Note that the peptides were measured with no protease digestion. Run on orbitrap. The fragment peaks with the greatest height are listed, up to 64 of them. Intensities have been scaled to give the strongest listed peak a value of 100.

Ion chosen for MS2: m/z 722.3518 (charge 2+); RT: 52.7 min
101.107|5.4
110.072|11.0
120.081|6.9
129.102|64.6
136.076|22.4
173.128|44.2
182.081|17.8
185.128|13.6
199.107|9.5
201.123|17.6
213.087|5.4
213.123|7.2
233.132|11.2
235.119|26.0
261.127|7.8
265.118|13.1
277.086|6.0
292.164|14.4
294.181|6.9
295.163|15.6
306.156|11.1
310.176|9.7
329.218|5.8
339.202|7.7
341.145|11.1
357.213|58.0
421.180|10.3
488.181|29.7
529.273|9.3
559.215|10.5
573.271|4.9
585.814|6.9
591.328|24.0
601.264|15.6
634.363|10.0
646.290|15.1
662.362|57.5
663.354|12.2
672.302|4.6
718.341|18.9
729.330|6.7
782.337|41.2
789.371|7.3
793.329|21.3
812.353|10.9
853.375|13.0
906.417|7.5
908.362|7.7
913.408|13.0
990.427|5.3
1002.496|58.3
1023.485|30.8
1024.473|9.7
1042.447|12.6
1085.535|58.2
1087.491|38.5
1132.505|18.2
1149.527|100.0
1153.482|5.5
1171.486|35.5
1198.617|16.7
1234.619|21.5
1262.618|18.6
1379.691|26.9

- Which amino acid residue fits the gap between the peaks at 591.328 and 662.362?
  Observed difference: 71.034. Matching residue: alanine (A). Residue mass: 71.037.

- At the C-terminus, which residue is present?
  Tyrosine, written Y.

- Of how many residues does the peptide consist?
  Its length is 12 residues.

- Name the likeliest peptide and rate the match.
  KIDPHAPNEM[Oxidation]LY
ID confidence: near certain, 99%

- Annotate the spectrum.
  a1: 101.107
imm. H: 110.072
imm. Y: 136.076
y1: 182.081
int. DP: 213.087
int. M[Oxidation]L-CO: 233.132
int. PH: 235.119
int. M[Oxidation]L: 261.127
int. EM[Oxidation]: 277.086
y2: 295.163
int. PHA: 306.156
a3: 329.218
b3-H2O: 339.202
int. PNE: 341.145
b3: 357.213
int. DPHA: 421.180
int. PNEM[Oxidation]: 488.181
b5: 591.328
int. PNEM[Oxidation]L: 601.264
a6: 634.363
int. PHAPNE: 646.290
b6: 662.362
y6-CH4SO: 718.341
y6: 782.337
y7-CH4SO: 789.371
y7: 853.375
y8: 990.427
b9: 1002.496
y9-CH4SO: 1023.485
b10-CH4SO: 1085.535
y9: 1087.491
b10-NH3: 1132.505
b10: 1149.527
b11-CH4SO: 1198.617
a11: 1234.619
b11: 1262.618

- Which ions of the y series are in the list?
  y1, y2, y6, y7, y8 and y9.

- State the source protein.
  Glutathione S-transferase LANCL1 (LANCL1, O43813), residues 142 to 153.